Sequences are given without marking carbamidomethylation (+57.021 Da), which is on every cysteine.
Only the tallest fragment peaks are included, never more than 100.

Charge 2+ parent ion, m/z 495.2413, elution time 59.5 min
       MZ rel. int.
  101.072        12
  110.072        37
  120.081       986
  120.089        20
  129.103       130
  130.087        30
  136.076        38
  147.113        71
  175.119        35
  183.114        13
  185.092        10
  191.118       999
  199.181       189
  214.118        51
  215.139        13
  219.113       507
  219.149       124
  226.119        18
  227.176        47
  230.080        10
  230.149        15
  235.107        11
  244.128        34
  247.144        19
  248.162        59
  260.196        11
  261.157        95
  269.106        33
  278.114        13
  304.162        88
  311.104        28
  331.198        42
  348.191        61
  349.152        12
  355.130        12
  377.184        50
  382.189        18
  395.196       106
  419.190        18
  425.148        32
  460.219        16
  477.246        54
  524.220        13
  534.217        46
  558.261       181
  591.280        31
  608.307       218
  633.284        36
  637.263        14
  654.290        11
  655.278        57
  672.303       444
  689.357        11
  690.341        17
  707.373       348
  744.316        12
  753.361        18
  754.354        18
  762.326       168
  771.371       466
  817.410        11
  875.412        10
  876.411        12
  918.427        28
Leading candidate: AFVNYM[Oxidation]TK, almost certain
PTMs: oxidation on M6; Molecular formula: C45H68N10O13S; Explained intensity: 80%; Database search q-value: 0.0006; Precursor neutral mass: 988.468 Da; Order not fixed by the main ion series: A1-F2
Marked peaks: F immonium 120.081; y1-H2O 129.103; y1-NH3 130.087; Y immonium 136.076; y1 147.113; a2 191.118; internal VN 214.118; b2 219.113; internal FV-CO 219.149; y2-H2O 230.149; internal FV 247.144; y2 248.162; internal NY 278.114; internal YM[Oxidation] 311.104; y3-CH4SO 331.198; y3-H2O 377.184; y3 395.196; internal NYM[Oxidation] 425.148; internal VNYM[Oxidation] 524.220; y4 558.261; y5-CH4SO 608.307; y5-H2O 654.290; y5-NH3 655.278; y5 672.303; y6-CH4SO 707.373; y6-H2O 753.361; y6 771.371

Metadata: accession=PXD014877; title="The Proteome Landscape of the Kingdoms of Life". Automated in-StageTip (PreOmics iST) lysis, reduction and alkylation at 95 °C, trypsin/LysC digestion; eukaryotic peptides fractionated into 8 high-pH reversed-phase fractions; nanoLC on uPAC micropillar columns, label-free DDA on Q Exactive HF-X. The sample: organism: Gallus gallus; fraction: high-pH fraction 7. The protease here was trypsin. Acquired with HCD fragmentation.